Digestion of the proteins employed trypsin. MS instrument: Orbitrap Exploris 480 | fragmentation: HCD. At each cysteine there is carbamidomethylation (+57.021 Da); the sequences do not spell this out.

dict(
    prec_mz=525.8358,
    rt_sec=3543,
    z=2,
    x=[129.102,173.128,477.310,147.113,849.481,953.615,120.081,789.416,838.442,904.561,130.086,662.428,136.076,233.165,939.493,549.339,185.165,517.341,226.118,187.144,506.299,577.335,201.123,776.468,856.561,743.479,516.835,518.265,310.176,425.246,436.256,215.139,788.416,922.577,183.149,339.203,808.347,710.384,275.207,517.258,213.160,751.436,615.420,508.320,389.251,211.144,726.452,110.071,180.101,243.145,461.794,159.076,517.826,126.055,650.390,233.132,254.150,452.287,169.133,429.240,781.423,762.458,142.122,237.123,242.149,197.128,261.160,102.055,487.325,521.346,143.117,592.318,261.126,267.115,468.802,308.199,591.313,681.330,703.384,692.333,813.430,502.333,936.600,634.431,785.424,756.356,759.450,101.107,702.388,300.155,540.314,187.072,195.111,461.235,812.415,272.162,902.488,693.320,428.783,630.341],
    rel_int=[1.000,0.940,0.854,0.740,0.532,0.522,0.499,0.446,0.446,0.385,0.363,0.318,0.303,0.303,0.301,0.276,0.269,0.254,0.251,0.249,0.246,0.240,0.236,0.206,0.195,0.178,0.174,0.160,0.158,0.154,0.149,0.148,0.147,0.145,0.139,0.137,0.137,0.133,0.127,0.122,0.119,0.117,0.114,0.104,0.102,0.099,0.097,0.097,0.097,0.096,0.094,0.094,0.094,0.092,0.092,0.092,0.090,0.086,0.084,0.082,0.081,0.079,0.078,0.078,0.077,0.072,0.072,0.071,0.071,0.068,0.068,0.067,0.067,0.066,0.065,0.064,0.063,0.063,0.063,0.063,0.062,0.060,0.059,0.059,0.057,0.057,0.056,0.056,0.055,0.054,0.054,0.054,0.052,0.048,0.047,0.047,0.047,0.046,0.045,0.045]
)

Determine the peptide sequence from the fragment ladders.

At charge 2+, a precursor m/z of 525.8358 gives a neutral mass of 1049.657 Da.

y series read C-terminus first; origin at water plus a proton (19.018):
y1 147.113: +128.095 = K
y2 275.207: +128.094 = K
y3 389.251: +114.044 = N
y4 502.333: +113.082 = L/I
y5 615.420: +113.087 = L/I
y6 743.479: +128.059 = Q
y7 856.561: +113.082 = L/I
y8 953.615: +97.054 = P
Mass difference, last y ion to MH+: 97.05 = P

The b-ion series, read from the N-terminus, with a start of 1.007 (one proton):
b2 195.111: +194.104 = maybe P + P
b3 308.199: +113.088 = L/I
b4 436.256: +128.057 = Q
b5 549.339: +113.083 = L/I
b6 662.428: +113.089 = L/I
b7 776.468: +114.040 = N
b8 904.561: +128.093 = K
Interval from the last b ion to the full peptide (MH+ less H2O): 128.09 = K

The peptide that matches is PPLQLINKK, with a calculated mass of 1049.660 Da. Telling L from I takes more than these masses.

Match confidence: confident
Fragment ions: imm K (101.107), y1-H2O (129.102), y1-NH3 (130.086), y1 (147.113), b2 (195.111), y2 (275.207), b3 (308.199), PLQ internal (339.203), y3 (389.251), y7 2+ (428.783), b4 (436.256), PLQL internal (452.287), y8-NH3 2+ (468.802), y8 2+ (477.310), y4 (502.333), prec-H2O 2+ (516.835), a5 (521.346), b5 (549.339), y5 (615.420), a6 (634.431), b6 (662.428), y6-NH3 (726.452), y6 (743.479), b7-NH3 (759.450), b7 (776.468), y7 (856.561), b8 (904.561), y8-NH3 (936.600), y8 (953.615)